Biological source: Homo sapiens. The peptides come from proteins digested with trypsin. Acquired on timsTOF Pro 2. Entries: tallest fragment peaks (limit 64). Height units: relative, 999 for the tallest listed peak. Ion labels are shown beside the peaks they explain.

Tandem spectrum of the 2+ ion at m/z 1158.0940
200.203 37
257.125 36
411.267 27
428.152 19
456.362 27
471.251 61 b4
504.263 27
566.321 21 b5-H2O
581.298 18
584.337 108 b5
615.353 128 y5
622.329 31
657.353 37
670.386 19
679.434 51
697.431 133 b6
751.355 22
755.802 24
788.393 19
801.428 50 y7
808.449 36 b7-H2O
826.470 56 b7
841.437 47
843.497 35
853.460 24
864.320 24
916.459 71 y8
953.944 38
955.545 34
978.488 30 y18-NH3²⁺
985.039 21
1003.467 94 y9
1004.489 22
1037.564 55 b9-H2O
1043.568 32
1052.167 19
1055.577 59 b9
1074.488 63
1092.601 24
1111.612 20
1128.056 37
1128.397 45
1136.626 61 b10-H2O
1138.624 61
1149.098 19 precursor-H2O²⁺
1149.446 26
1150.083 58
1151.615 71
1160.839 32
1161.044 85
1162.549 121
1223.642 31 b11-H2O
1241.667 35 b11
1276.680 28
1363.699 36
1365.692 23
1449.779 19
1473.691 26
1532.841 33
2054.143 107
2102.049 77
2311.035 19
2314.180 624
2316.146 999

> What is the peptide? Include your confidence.
1) TIQQLLEQTVSASDADQQALR: 99%

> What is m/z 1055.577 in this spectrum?
That's b9 at m/z 1055.577, in other words the first 9 residues (TIQQLLEQT), charge 1+.

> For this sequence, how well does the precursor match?
That is an error of -1.3 ppm, since the calculated m/z is 1158.0955.

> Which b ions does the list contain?
b4, b5, b6, b7, b9 and b11.